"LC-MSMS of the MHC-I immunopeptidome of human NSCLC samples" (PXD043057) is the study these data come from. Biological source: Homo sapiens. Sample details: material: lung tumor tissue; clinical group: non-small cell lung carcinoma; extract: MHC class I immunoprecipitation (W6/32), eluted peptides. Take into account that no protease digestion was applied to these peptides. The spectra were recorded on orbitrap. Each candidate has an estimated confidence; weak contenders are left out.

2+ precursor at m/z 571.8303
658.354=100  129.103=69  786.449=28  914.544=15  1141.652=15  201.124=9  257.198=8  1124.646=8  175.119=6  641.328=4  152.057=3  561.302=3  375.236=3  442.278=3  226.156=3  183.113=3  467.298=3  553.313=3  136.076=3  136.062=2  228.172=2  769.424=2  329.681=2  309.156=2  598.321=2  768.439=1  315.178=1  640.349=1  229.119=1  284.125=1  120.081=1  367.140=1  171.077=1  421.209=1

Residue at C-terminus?
Arginine [R].

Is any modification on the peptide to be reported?
None.

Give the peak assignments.
658.354 [y6]; 786.449 [y7]; 914.544 [y8]; 201.124 [a2]; 257.198 [int KK]; 175.119 [y1]; 641.328 [y6-NH3]; 561.302 [y5]; 375.236 [y3]; 226.156 [int KP]; 467.298 [b4-H2O]; 228.172 [int VK]; 769.424 [y7-NH3]; 329.681 [y6++]; 640.349 [y6-H2O]; 229.119 [b2]; 284.125 [int PGE]

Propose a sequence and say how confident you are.
EVKKPGESLR
Probability correct: 99%

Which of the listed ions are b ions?
b2.